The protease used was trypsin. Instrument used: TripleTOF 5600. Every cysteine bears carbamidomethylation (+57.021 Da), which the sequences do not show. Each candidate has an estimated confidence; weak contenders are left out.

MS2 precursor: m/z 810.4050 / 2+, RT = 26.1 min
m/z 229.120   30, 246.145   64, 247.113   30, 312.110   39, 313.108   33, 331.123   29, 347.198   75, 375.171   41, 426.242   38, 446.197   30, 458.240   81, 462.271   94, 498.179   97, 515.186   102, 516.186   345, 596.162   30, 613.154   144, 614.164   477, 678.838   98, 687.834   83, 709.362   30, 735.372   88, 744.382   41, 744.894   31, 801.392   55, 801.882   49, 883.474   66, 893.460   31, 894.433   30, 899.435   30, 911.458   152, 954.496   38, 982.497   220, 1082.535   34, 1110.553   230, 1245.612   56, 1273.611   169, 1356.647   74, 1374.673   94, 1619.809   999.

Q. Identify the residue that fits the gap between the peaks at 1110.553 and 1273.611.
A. Observed difference: 163.058. Matching residue: tyrosine (Y). Residue mass: 163.063.

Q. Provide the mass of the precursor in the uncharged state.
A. 1618.795 Da, from (m/z − 1.00728) × 2.

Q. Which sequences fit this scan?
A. ERATPEQVAQYTLN - confident, 99%

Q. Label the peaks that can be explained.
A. 229.12 is y2-NH3, 246.15 is y2, 347.20 is y3, 458.24 is b4, 678.84 is b12-H2O(2+), 687.83 is b12(2+), 709.36 is y6, 735.37 is b13-H2O(2+), 744.38 is b13(2+), 801.39 is precursor-H2O(2+), 801.88 is precursor-NH3(2+), 893.46 is b8-H2O, 894.43 is b8-NH3, 911.46 is b8, 954.50 is a9, 982.50 is b9, 1110.55 is b10, 1245.61 is y11-H2O, 1273.61 is b11, 1356.65 is b12-H2O, 1374.67 is b12, 1619.81 is precursor